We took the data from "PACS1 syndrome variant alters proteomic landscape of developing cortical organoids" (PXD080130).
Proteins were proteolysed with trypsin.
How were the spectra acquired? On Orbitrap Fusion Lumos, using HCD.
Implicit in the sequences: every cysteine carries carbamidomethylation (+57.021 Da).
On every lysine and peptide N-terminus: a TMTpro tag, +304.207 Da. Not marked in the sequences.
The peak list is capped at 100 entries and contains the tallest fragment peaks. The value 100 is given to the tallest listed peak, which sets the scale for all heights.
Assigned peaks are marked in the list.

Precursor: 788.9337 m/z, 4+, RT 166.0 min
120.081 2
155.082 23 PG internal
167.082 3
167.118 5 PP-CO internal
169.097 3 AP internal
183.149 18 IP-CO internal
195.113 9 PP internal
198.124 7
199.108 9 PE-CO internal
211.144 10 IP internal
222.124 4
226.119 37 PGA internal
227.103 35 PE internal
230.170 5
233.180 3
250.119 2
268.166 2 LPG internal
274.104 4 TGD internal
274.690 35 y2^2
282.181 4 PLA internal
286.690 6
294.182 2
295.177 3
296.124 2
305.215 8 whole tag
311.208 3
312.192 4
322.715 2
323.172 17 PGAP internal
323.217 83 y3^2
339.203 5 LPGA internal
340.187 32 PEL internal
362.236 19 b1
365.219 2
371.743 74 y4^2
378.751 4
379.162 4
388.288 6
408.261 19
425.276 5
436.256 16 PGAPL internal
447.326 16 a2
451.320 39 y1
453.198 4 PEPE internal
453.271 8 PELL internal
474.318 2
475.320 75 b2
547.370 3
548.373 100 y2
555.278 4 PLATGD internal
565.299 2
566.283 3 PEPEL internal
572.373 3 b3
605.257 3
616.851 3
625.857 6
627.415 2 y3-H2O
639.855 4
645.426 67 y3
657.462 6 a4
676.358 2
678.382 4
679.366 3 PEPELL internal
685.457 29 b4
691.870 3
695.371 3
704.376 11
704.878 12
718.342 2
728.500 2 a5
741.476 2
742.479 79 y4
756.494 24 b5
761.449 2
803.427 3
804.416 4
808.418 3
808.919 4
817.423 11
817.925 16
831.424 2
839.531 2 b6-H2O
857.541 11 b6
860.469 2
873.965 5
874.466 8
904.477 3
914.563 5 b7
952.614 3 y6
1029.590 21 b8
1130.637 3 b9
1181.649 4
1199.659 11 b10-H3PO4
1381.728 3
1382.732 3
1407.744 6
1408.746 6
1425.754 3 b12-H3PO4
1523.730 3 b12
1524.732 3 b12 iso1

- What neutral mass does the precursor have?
  3151.706 Da, which is the difference m/z − 1.00728 multiplied by 4.

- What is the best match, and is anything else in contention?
  1. GIPLATGDTS[Phospho]PEPELLPGAPLPPPK (firm, 98%)

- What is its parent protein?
  Eukaryotic translation initiation factor 3 subunit G (EIF3G, O75821), residues 33 to 57.

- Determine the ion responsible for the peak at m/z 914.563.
  The ion at m/z 914.563 is b7, corresponding to the first 7 residues (GIPLATG), charge 1+.